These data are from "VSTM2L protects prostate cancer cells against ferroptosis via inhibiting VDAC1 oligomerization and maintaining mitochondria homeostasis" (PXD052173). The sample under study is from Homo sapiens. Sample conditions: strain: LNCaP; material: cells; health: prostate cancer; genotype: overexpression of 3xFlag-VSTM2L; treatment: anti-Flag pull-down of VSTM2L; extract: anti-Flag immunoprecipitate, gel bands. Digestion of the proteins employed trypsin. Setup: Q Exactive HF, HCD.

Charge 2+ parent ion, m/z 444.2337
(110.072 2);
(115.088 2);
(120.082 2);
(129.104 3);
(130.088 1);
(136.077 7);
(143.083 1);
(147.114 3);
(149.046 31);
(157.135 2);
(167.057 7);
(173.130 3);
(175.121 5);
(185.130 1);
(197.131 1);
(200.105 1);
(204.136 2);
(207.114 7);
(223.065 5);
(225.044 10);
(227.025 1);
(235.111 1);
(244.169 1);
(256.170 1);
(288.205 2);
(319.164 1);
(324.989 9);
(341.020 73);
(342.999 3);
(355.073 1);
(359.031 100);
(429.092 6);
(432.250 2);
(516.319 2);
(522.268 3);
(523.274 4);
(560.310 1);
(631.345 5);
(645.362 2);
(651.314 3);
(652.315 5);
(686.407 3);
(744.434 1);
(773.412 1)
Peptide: NEQVEIR 0.60
Labelled peaks:
y1 175.121
y2 288.205
y4 516.319
y6 773.412